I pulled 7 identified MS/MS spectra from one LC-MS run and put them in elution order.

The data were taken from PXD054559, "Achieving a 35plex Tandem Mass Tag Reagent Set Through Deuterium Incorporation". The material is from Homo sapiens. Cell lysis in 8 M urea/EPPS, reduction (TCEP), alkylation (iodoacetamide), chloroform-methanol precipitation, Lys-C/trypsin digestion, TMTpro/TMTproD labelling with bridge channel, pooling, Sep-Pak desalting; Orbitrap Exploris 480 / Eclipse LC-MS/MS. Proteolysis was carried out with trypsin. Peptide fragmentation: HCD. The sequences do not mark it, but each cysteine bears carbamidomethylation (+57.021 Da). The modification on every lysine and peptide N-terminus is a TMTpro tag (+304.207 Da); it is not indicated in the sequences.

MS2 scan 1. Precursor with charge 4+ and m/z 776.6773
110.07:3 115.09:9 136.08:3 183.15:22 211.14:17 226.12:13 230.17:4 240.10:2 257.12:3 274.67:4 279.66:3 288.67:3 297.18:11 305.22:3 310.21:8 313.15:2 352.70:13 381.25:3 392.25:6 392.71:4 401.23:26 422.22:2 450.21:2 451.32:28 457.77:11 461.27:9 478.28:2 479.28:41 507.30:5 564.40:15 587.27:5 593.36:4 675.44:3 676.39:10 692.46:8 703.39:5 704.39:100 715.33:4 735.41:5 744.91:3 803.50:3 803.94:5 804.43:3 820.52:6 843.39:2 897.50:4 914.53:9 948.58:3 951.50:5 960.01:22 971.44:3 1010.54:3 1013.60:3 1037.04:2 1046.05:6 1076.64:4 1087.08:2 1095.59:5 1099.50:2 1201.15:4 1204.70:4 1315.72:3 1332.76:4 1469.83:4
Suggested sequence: SSPQPLVATPSQHHQQQQQQIK (99%)
Chemical formula: C122[13C]14H221N37[15N]4O41 | Precursor error: -0.6 ppm | Protein: CXXC-type zinc finger protein 1 (CXXC1, Q9P0U4) | Protein's organism: Homo sapiens
Fragment annotation: 451.32: y1, 564.40: y2, 692.46: y3, 820.52: y4, 948.58: y5, 1076.64: y6, 1204.70: y7, 1332.76: y8, 735.41: y9++, 803.94: y10++, 960.01: y13++, 1010.54: y14++, 1046.05: y15++, 1095.59: y16++, 392.25: b1, 479.28: b2, 704.39: b4, 914.53: b6, 1013.60: b7, 675.44: y3-NH3, 803.50: y4-NH3, 1315.72: y8-NH3, 951.50: y13-NH3++, 1037.04: y15-H2O++, 1087.08: y16-NH3++, 461.27: b2-H2O, 897.50: b6-NH3, 676.39: a4, 183.15: int. PL-CO, 211.14: int. PL, 226.12: int. PQ, 257.12: int. QQ, 310.21: int. PLV, 313.15: int. SPQ, 381.25: int. PLVA, 450.21: int. PSQH, 587.27: int. PSQHH, 715.33: int. PSQHHQ, 110.07: imm H, 305.22: whole tag

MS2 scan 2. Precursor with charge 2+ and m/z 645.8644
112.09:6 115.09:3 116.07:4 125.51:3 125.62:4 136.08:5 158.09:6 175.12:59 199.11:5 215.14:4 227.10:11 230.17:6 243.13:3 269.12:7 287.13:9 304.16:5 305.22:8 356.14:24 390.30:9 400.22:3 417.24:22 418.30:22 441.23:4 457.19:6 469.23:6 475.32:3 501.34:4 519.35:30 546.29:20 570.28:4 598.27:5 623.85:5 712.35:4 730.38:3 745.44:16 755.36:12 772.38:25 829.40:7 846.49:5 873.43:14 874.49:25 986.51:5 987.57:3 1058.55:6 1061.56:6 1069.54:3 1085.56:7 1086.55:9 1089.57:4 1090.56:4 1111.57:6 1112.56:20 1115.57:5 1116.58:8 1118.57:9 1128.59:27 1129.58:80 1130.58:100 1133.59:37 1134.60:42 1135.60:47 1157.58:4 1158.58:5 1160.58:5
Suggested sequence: LTPEEIER (95%)
Chemical formula: C50[13C]7H96N12[15N]2O19 | Precursor error: -0.7 ppm
Fragment annotation: 175.12: y1, 304.16: y2, 417.24: y3, 546.29: y4, 772.38: y6, 873.43: y7, 418.30: b1, 519.35: b2, 745.44: b4, 874.49: b5, 987.57: b6, 158.09: y1-NH3, 287.13: y2-NH3, 400.22: y3-NH3, 755.36: y6-NH3, 501.34: b2-H2O, 390.30: a1, 846.49: a5, 356.14: int. PEE, 457.19: int. TPEE, 469.23: int. PEEI, 598.27: int. PEEIE, 112.09: imm R-NH3, 305.22: whole tag

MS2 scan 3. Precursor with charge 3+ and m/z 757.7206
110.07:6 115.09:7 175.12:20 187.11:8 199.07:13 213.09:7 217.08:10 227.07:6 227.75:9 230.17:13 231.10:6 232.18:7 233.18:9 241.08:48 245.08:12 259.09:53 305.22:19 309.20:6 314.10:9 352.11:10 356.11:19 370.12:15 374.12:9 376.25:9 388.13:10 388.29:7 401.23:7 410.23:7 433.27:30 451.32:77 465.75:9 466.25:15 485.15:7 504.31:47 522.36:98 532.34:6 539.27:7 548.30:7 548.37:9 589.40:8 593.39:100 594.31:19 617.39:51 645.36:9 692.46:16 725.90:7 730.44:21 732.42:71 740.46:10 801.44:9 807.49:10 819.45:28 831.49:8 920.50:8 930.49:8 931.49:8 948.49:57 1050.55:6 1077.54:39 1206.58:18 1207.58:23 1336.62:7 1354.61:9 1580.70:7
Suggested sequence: QALDSEEEEEDVAAK (99%)
Chemical formula: C83[13C]14H157N19[15N]4O38 | Precursor error: -0.5 ppm | Protein: Reticulophagy regulator 2 (RETREG2, Q8NC44) | Protein's organism: Homo sapiens
Fragment annotation: 451.32: y1, 522.36: y2, 593.39: y3, 692.46: y4, 807.49: y5, 433.27: b1, 504.31: b2, 617.39: b3, 732.42: b4, 819.45: b5, 948.49: b6, 1077.54: b7, 1206.58: b8, 801.44: b5-H2O, 930.49: b6-H2O, 589.40: a3, 920.50: a6, 199.07: int. SE-H2O, 217.08: int. SE, 227.07: int. ED-H2O, 231.10: int. EE-CO, 241.08: int. EE-H2O, 245.08: int. ED, 259.09: int. EE, 356.11: int. EED-H2O, 370.12: int. EEE-H2O, 374.12: int. EED, 388.13: int. EEE, 305.22: whole tag, 931.49: b6-H2O isotope, 1207.58: b8 isotope

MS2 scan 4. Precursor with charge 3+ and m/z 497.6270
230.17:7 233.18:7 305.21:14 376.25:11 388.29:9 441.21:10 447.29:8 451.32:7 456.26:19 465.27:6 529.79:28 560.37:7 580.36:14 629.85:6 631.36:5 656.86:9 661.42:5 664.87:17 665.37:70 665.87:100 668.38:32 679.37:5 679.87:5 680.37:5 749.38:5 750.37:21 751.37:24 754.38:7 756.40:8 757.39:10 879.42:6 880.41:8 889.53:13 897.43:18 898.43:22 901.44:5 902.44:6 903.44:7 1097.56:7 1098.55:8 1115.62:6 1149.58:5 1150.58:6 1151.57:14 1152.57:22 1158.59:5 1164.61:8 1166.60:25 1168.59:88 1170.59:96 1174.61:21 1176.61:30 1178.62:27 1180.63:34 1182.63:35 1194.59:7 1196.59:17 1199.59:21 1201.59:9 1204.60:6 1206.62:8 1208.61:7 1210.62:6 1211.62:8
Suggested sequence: AAITSYEK (90%)
Chemical formula: C55[13C]14H113N11[15N]4O20 | Precursor error: -3.1 ppm | Protein: High affinity immunoglobulin epsilon receptor subunit gamma (FCER1G, P30273) | Protein's organism: Homo sapiens
Fragment annotation: 451.32: y1, 580.36: y2, 1115.62: y7, 376.25: b1, 447.29: b2, 560.37: b3, 661.42: b4, 305.21: whole tag

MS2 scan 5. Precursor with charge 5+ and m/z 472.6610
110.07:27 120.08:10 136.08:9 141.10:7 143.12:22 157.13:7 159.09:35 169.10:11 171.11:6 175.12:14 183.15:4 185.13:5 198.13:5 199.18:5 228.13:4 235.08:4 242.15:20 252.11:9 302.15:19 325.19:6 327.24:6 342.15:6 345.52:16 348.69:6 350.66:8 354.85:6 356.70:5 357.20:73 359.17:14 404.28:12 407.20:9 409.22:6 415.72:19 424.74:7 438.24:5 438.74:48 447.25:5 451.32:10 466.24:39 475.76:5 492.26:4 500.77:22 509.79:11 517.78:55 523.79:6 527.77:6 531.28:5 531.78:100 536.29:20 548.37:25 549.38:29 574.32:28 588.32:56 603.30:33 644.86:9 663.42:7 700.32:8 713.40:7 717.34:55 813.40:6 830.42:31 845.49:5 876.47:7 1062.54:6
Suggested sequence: RHDYWLLAGIINHGYAR (99%)
Chemical formula: C103[13C]7H164N30[15N]2O26 | Precursor error: +0.7 ppm | Protein: Chromodomain-helicase-DNA-binding protein 4 (CHD4, Q14839) | Protein's organism: Homo sapiens
Fragment annotation: 175.12: y1, 409.22: y3, 466.24: y4, 603.30: y5, 302.15: y5++, 717.34: y6, 359.17: y6++, 830.42: y7, 415.72: y7++, 500.77: y9++, 536.29: y10++, 713.40: b3, 357.20: b3++, 876.47: b4, 438.74: b4++, 1062.54: b5, 531.78: b5++, 354.85: b5+++, 588.32: b6++, 644.86: b7++, 700.32: y6-NH3, 350.66: y6-NH3++, 813.40: y7-NH3, 407.20: y7-NH3++, 492.26: y9-NH3++, 527.77: y10-NH3++, 348.69: b3-NH3++, 143.12: int. GI-CO, 157.13: int. LA-CO, 171.11: int. GI, 185.13: int. LA, 228.13: int. IN, 242.15: int. LAG, 252.11: int. NH, 110.07: imm H, 136.08: imm Y, 159.09: imm W

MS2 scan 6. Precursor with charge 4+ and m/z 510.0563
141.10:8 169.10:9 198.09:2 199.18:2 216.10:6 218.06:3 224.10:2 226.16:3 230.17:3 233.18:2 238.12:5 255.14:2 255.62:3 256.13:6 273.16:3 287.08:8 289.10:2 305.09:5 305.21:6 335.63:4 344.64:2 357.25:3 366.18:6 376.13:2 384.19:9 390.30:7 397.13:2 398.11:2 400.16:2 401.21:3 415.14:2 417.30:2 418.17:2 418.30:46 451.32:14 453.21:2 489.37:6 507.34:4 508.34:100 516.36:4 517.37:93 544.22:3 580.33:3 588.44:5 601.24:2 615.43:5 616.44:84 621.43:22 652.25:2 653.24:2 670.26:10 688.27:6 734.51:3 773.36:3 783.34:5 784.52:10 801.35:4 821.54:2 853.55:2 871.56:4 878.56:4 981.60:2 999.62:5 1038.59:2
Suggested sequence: LVVPASQCGSLIGK (99%)
Chemical formula: C78[13C]14H159N19[15N]4O25S | Precursor error: +0.6 ppm
Fragment annotation: 451.32: y1, 226.16: y1++, 508.34: y2, 621.43: y3, 734.51: y4, 821.54: y5, 878.56: y6, 1038.59: y7, 418.30: b1, 517.37: b2, 616.44: b3, 784.52: b5, 871.56: b6, 999.62: b7, 853.55: b6-H2O, 981.60: b7-H2O, 390.30: a1, 489.37: a2, 588.44: a3, 141.10: int. PA-CO, 169.10: int. PA, 198.09: int. SQ-H2O, 216.10: int. SQ, 218.06: int. CG, 238.12: int. PAS-H2O, 256.13: int. PAS, 287.08: int. CGS-H2O, 289.10: int. QC, 305.09: int. CGS, 376.13: int. SQC, 384.19: int. PASQ, 418.17: int. CGSL, 544.22: int. PASQC, 601.24: int. PASQCG, 305.21: whole tag

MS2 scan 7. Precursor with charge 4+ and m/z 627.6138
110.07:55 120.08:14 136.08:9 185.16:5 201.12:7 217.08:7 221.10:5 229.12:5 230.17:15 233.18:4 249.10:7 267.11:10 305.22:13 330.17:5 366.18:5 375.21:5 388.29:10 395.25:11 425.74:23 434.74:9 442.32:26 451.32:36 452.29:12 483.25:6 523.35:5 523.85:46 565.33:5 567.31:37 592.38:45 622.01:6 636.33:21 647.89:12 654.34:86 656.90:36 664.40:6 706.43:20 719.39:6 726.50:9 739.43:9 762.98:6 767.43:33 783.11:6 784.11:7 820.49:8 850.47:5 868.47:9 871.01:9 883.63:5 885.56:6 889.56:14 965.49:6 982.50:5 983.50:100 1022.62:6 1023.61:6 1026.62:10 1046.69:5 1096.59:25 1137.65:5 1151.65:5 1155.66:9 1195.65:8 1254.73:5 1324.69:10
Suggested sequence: FDSLTDLVEHYKK (99%)
Chemical formula: C97[13C]21H186N20[15N]6O32 | Precursor error: +0.3 ppm | Protein: Tyrosine-protein phosphatase non-receptor type 11 (PTPN11, Q06124) | Protein's organism: Homo sapiens
Fragment annotation: 451.32: y1, 883.63: y2, 442.32: y2++, 1046.69: y3, 523.85: y3++, 592.38: y4++, 395.25: y4+++, 656.90: y5++, 706.43: y6++, 762.98: y7++, 820.49: y8++, 871.01: y9++, 452.29: b1, 567.31: b2, 654.34: b3, 767.43: b4, 868.47: b5, 983.50: b6, 1096.59: b7, 1195.65: b8, 1324.69: b9, 647.89: y5-H2O++, 636.33: b3-H2O, 850.47: b5-H2O, 965.49: b6-H2O, 739.43: a4, 201.12: int. SL, 217.08: int. TD, 229.12: int. DL, 249.10: int. EH-H2O, 267.11: int. EH, 330.17: int. LTD, 366.18: int. VEH, 110.07: imm H, 120.08: imm F, 136.08: imm Y, 305.22: whole tag